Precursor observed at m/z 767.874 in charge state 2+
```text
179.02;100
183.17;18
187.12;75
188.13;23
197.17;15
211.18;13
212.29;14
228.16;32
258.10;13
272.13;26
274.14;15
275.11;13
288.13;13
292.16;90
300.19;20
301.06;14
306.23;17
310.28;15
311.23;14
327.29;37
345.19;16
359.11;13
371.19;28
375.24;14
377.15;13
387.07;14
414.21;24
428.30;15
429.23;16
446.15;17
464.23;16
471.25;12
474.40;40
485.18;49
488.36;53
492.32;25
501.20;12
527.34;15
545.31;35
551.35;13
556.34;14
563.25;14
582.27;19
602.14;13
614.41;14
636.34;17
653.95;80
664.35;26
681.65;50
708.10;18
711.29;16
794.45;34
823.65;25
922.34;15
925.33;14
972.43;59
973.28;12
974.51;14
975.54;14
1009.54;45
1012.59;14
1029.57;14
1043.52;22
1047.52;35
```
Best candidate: SVSAFAPIC[Carbamidomethyl]NPVLC[Carbamidomethyl], probability 99%
Formula: C67H107N17O20S2 | Calculated monoisotopic mass: 1533.7320 Da | Share of listed intensity explained: 36% | Cleavages seen: 8 of 13 | Protein match: S-formylglutathione hydrolase (Esd, Q9R0P3) | Protein positions: 168-181 | Organism: Mus musculus | Specificity: one end was not made by the enzyme | Order taken from the database: S1-V2, P7-N10, P11-V12
Peak labels:
y1 179.02
b2 187.12
b3 274.14
y2 292.16
b4 345.19
a5 464.23
y4 488.36
b5 492.32
b6-H2O 545.31
b6 563.25
y8 972.43
y8 iso1 973.28
b10-H2O 1029.57
y9 1043.52
b10 1047.52

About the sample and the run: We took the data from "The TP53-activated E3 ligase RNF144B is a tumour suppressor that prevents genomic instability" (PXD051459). Derived from Mus musculus. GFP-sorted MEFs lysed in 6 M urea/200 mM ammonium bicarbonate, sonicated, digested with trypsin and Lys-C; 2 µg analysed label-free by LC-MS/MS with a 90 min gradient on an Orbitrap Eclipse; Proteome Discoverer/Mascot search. Experimental condition: material: oncogene-expressing (E1A, HRas G12V) mouse embryonic fibroblasts; genotype: control shRNA (Renilla); medium: DMEM with 10% FBS. Protein cleavage by trypsin. Instrument: Orbitrap Eclipse; fragmentation: HCD. The fragment scans are low resolution (about ±0.5 m/z).